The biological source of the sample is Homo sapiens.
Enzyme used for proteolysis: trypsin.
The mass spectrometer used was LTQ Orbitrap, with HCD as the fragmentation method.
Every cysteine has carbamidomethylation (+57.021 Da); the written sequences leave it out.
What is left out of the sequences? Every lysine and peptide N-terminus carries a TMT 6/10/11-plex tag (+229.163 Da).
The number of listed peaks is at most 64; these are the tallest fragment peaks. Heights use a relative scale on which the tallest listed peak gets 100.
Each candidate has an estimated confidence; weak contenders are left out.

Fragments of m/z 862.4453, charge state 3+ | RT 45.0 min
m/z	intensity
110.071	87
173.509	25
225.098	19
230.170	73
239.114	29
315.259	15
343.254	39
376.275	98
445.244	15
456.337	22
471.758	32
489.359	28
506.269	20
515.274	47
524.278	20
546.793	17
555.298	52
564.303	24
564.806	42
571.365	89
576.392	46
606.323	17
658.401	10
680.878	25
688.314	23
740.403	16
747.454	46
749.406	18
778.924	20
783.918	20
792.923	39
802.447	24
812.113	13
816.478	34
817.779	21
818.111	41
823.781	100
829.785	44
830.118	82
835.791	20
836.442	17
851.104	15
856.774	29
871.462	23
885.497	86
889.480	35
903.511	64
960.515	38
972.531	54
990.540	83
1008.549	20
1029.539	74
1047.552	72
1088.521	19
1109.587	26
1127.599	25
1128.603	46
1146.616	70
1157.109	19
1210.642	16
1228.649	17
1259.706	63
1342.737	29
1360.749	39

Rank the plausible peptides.
1. LIDSSGSASVLTHSSS[Phospho]GNSLK: confident

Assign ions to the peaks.
m/z 110.071: H immonium
m/z 225.098: internal-HS
m/z 230.170: whole tag
m/z 239.114: internal-TH
m/z 315.259: a1
m/z 343.254: b1
m/z 376.275: y1
m/z 456.337: b2
m/z 489.359: y2
m/z 564.303: y9-H3PO4^2
m/z 571.365: b3
m/z 576.392: y3
m/z 658.401: b4
m/z 740.403: b13-H2O^2
m/z 747.454: y5
m/z 749.406: b13^2
m/z 783.918: b14-H2O^2
m/z 792.923: b14^2
m/z 802.447: b6
m/z 816.478: y6-H3PO4
m/z 829.785: parent-H3PO4^3
m/z 830.118: parent-H3PO4^3 isotope
m/z 836.442: b15^2
m/z 856.774: parent-NH3^3
m/z 871.462: b7-H2O
m/z 889.480: b7
m/z 903.511: y7-H3PO4
m/z 960.515: b8
m/z 990.540: y8-H3PO4
m/z 1029.539: b9-H2O
m/z 1047.552: b9
m/z 1088.521: y8
m/z 1127.599: y9-H3PO4
m/z 1128.603: b10-H2O
m/z 1146.616: b10
m/z 1228.649: y10-H3PO4
m/z 1259.706: b11
m/z 1342.737: b12-H2O
m/z 1360.749: b12

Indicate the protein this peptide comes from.
Oxysterol-binding protein-related protein 9 (OSBPL9, Q96SU4), residues 311 to 331.